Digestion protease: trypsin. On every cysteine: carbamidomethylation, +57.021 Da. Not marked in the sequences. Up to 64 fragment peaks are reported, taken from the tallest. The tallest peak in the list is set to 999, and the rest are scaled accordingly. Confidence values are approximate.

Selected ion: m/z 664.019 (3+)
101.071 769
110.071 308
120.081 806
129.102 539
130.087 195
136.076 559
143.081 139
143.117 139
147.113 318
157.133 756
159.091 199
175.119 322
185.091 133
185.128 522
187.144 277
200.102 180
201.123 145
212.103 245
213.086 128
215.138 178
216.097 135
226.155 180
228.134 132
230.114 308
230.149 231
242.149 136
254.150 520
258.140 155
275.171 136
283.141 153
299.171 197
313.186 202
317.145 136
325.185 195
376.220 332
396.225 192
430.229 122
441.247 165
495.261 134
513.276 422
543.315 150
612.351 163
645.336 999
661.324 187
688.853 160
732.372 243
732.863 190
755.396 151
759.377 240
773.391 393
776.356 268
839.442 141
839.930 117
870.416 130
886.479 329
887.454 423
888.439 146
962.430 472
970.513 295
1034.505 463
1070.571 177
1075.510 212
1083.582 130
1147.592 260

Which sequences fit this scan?
LAQTLSTQLFQM(ox)VHTQK
Match confidence: secure

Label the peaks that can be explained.
ion	m/z
immonium Q	101.07
immonium H	110.07
immonium F	120.08
y_1-H2O+	129.10
y_1-NH3+	130.09
y_1+	147.11
a_2+	157.13
b_2+	185.13
y_2-NH3+	258.14
y_2+	275.17
b_3+	313.19
STQ internal	317.15
y_3+	376.22
b_4-H2O+	396.23
QTLS internal	430.23
y_4-H2O+	495.26
y_4+	513.28
y_5+	612.35
y_11++	688.85
y_12++	732.37
y_6+	759.38
y_14++	839.44
y_7-NH3+	870.42
y_7+	887.45
y_8-CH4SO+	970.51
y_8+	1034.51
y_9+	1147.59

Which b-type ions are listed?
b2 and b3.

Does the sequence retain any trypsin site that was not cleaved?
None were missed.

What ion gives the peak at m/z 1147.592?
Peak at m/z 1147.592, assigned y_9+: the last 9 residues (LFQMVHTQK), charge 1+.